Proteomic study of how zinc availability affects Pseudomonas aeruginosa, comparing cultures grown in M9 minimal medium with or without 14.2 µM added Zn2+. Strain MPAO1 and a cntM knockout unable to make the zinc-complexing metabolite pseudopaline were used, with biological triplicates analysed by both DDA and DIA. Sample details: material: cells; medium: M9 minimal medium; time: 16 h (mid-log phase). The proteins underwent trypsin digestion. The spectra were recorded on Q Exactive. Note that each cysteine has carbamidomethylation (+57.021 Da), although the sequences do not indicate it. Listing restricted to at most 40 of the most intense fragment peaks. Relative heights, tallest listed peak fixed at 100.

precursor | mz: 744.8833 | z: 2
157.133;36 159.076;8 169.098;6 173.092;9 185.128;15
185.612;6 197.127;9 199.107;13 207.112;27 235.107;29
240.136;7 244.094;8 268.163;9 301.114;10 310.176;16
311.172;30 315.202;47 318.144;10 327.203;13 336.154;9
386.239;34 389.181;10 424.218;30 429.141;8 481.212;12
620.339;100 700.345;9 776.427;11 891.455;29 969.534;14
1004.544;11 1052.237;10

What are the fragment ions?
a2+ at 157.133 | b2+ at 185.128 | internal VP at 197.127 | internal DQ at 244.094 | internal GDQ at 301.114 | y2+ at 310.176 | internal PVN at 311.172 | y3+ at 424.218 | y5+ at 620.339 | y7+ at 776.427 | y8+ at 891.455 | y9+ at 1004.544

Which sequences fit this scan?
ALGDQIDGVPVNYK [90%]
Likely interfering peptide: YATALDAGQVLAPAK [z=2] - b2+ at 235.107 | y3+ at 315.202 | b3+ at 336.154 | y4+ at 386.239 | y10+ at 969.534